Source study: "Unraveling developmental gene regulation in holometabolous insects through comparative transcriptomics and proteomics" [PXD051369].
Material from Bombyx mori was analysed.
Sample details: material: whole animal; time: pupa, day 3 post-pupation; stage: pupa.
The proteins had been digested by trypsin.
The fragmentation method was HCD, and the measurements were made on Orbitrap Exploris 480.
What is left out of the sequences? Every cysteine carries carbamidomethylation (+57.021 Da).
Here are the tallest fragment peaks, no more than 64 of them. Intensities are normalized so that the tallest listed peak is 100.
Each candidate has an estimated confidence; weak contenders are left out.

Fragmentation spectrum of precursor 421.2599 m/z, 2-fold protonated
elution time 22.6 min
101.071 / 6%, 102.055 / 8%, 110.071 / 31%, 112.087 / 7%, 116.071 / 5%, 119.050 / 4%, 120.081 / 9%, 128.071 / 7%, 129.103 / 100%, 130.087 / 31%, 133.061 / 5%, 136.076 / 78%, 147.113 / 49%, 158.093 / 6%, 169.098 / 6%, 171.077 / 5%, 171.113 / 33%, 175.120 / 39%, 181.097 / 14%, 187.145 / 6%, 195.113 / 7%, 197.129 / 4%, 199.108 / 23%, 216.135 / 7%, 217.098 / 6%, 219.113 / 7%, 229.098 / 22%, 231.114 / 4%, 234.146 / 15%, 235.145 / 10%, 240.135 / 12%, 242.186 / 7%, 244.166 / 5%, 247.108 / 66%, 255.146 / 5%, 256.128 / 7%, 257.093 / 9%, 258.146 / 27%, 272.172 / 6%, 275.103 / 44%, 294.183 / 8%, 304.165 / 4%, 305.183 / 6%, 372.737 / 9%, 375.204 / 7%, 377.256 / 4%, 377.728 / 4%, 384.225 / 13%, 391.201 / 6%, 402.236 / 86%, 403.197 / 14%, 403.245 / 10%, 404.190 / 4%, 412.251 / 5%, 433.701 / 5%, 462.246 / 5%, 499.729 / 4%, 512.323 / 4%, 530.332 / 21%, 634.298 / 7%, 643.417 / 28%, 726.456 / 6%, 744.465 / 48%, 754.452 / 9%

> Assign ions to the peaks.
147.113: y1 +K; 234.146: y2 +S; 305.183: y3 +A; 402.236: y4 +P; 530.332: y5 +K; 643.417: y6 +L; 744.465: y7 +T; 372.737: y7++; 199.108: b2 +PT; 129.103: y1-H2O; 130.087: y1-NH3; 216.135: y2-H2O; 384.225: y4-H2O; 512.323: y5-H2O; 726.456: y7-H2O; 181.097: b2-H2O; 294.183: b3-H2O; 171.113: a2; 256.128: int. PAS

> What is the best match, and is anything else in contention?
1) PTLKPASK - almost certain

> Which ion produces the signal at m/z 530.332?
At m/z 530.332 the ion is y5, which denotes the last 5 residues (KPASK), charge 1+.

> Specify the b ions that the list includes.
b2.

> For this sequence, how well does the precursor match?
-2.0 ppm, based on a calculated m/z of 421.2607.